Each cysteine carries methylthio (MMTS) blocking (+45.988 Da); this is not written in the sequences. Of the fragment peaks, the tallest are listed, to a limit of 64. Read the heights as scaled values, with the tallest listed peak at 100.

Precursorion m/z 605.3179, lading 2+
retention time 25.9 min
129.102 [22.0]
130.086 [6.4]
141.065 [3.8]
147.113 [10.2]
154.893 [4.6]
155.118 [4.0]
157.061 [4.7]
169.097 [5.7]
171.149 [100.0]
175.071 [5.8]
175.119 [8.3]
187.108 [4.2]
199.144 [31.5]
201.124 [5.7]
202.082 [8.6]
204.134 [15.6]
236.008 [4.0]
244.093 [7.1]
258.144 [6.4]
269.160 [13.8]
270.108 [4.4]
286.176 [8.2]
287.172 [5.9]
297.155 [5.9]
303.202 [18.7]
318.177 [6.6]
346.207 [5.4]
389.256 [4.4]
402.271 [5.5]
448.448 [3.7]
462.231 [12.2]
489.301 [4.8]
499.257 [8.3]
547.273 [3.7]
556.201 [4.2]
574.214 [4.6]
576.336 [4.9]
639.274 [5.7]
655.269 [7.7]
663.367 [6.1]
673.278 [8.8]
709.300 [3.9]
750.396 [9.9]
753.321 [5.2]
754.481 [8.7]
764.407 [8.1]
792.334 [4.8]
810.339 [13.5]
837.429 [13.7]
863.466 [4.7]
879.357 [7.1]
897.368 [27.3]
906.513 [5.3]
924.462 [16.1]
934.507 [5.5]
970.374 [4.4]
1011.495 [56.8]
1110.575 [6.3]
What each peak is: y1+ +K (147.11), y2+ +G (204.13), y3+ +V (303.20), y4+ +V (402.27), y5+ +S (489.30), y6+ +S (576.34), y7+ +S (663.37), y8+ +S (750.40), y9+ +S (837.43), y10+ +S (924.46), y11+ +S (1011.50), b2+ +VV (199.14), b3+ +S (286.18), b6+ +SSS (547.27), y1-H2O+ (129.10), y1-NH3+ (130.09), y2-NH3+ (187.11), a2+ (171.15), internal SS-H2O (157.06), internal SS (175.07)
Potential peptides:
1. VVSSSSSSSVVGK	99%
Calculated monoisotopic mass: 1208.6248 Da
Mass error: -3.0 ppm
Matched intensity: 57%
Cleavages seen: 11 of 12
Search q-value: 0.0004
Observed mass: 1208.621 Da
Order taken from the database: none

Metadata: Organism of origin: Marchantia polymorpha. The protease here was trypsin. Mass spectrometer Orbitrap Exploris 480, fragmentation HCD.